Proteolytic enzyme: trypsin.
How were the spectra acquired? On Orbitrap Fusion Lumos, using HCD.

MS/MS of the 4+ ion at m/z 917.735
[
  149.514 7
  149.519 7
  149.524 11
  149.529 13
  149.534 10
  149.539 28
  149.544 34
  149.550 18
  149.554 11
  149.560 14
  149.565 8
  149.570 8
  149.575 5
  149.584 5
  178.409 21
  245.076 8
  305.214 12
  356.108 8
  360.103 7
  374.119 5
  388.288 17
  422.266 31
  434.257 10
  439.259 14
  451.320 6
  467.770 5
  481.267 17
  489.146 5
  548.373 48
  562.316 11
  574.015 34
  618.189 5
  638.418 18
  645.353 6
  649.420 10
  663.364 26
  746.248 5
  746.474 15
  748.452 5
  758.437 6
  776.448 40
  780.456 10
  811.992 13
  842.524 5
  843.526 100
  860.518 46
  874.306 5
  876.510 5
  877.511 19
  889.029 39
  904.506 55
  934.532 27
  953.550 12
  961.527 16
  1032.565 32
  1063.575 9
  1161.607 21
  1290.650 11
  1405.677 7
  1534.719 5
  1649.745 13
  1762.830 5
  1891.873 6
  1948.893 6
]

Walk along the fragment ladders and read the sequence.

The 4+ precursor ion, m/z 917.735, has neutral mass 3666.911 Da.

y ions in order from the C-terminus, measured from water plus a proton (19.018):
y1 451.320: +432.302 = K(+304.21)
y2 548.373: +97.053 = P
y3 649.420: +101.047 = T
y4 746.474: +97.054 = P
y5 843.526: +97.052 = P
From the last y ion to the intact peptide (MH+): 2824.39 = an unresolved gap

b-ion ladder, read starting at the N-terminus, from a single proton (1.007):
b1 434.257: +433.250 = E with the terminal +304.21
b2 562.316: +128.059 = Q
b3 663.364: +101.048 = T
b4 776.448: +113.084 = L/I
b5 904.506: +128.058 = Q
b6 961.527: +57.021 = G
b7 1032.565: +71.038 = A
b8 1161.607: +129.042 = E
b9 1290.650: +129.043 = E
b10 1405.677: +115.027 = D
b11 1534.719: +129.042 = E
b12 1649.745: +115.026 = D
b13 1762.830: +113.085 = L/I
b14 1891.873: +129.043 = E
b15 1948.893: +57.020 = G

Given the precursor mass, the b ion at 1948.893 and the y ion at 843.526 break bonds that are 876.51 apart: an unresolved gap

So far the sequence reads [TMTpro]-EQTLQGAEEDEDLEG<876.51>PPTPK[TMTpro], with masses in place of the unread parts. I and L are not distinguished.

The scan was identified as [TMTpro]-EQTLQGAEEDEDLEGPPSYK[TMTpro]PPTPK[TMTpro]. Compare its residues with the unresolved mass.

The gap of 876.51 is PPSYK[TMTpro], calculated 876.503.
Peptide mass: 3666.909 Da (calculated).

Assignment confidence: 0.99
Explained peaks: [(245.076, "ED internal"), (305.214, "cleaved tag"), (356.108, "EED-H2O internal"), (360.103, "DED internal"), (374.119, "EED internal"), (422.266, "y(5)²⁺"), (434.257, "b(1)"), (451.320, "y(1)"), (489.146, "EDED internal"), (548.373, "y(2)"), (562.316, "b(2)"), (574.015, "y(10)³⁺"), (638.418, "y(6)²⁺"), (645.353, "b(3)-H2O"), (649.420, "y(3)"), (663.364, "b(3)"), (746.474, "y(4)"), (748.452, "a(4)"), (758.437, "b(4)-H2O"), (776.448, "b(4)"), (780.456, "PSYK[TMTpro] internal"), (811.992, "y(9)²⁺"), (843.526, "y(5)"), (860.518, "y(10)²⁺"), (876.510, "a(5)"), (877.511, "PPSYK[TMTpro] internal"), (889.029, "y(11)²⁺"), (904.506, "b(5)"), (953.550, "y(12)²⁺"), (961.527, "b(6)"), (1032.565, "b(7)"), (1161.607, "b(8)"), (1290.650, "b(9)"), (1405.677, "b(10)"), (1534.719, "b(11)"), (1649.745, "b(12)"), (1762.830, "b(13)"), (1891.873, "b(14)"), (1948.893, "b(15)")]